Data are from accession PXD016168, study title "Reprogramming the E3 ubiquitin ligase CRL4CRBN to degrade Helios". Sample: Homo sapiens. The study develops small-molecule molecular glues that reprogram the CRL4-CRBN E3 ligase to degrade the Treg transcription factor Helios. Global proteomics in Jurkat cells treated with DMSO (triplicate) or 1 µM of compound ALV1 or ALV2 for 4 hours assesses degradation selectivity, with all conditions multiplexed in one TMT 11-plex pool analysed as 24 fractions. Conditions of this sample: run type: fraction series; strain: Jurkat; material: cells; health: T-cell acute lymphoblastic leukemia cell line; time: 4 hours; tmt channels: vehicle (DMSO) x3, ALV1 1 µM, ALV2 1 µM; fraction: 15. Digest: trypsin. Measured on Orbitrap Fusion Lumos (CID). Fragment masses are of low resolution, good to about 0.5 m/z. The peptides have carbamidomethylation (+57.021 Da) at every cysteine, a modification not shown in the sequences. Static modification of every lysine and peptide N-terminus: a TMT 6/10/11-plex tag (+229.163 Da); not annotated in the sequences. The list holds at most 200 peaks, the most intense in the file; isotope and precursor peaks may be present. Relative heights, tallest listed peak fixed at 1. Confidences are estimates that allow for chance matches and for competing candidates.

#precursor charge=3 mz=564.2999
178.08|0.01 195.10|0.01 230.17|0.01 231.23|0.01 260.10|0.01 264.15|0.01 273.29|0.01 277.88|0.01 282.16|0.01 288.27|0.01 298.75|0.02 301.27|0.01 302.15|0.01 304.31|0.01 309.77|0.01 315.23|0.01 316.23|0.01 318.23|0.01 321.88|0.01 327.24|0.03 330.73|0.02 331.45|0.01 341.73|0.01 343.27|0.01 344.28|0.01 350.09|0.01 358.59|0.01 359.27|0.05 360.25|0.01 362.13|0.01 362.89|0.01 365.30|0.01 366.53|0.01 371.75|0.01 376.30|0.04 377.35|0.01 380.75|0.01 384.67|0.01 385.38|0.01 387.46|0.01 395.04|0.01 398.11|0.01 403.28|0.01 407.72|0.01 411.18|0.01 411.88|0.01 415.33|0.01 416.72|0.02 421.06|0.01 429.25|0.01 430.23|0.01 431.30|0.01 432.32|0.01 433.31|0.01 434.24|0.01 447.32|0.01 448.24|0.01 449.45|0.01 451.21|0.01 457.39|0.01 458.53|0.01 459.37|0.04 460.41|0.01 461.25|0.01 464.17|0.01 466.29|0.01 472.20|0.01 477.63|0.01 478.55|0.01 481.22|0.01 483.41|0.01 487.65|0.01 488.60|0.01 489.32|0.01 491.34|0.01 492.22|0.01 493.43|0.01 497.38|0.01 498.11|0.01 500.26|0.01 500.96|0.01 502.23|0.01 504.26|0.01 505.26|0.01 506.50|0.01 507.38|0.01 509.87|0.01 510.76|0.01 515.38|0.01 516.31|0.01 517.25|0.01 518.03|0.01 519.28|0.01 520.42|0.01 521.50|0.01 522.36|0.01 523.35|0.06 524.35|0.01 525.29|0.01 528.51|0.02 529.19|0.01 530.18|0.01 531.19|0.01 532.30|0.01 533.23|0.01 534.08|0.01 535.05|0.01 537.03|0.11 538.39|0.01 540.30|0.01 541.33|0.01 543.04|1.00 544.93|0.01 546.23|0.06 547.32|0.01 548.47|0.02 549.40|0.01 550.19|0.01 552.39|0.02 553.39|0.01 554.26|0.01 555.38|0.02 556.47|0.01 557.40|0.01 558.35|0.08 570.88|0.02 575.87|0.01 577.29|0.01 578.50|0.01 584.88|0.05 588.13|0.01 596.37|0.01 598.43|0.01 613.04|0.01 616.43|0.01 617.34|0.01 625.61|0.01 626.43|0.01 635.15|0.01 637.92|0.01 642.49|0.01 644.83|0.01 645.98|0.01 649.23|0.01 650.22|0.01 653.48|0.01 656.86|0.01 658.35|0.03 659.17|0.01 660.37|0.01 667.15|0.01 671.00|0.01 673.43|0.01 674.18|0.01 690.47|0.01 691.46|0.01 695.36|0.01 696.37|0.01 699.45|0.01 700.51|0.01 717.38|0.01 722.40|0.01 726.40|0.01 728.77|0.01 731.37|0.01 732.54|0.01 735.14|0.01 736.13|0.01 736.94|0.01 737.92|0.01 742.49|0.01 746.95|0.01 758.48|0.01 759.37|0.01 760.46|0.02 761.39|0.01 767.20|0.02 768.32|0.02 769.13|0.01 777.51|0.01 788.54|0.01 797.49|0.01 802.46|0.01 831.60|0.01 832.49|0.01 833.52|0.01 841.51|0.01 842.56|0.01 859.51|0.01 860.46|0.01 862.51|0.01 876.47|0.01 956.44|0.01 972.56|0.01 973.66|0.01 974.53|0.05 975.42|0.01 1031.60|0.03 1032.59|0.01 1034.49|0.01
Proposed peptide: EGTVGSVDGHM[+15.9949]K
Probability: 99%
Formula: C65[13C]8H121N17[15N]2O24S
Error: +1.0 ppm
Cleavages seen: 5 of 11
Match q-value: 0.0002
Protein: DNA-directed RNA polymerase III subunit RPC6 (POLR3F, Q9H1D9)
Observed mass: 1689.878 Da
Order taken from the database: E1-V7
Fragment matches:
- y1, 376.30
- y1 isotope, 377.35
- y5^2+, 416.72
- y2, 523.35
- y2 isotope, 524.35
- prec-18^3+, 558.35
- b10^2+, 584.88
- b8, 974.53
- b8 isotope, 975.42
- b9, 1031.60
- b9 isotope, 1032.59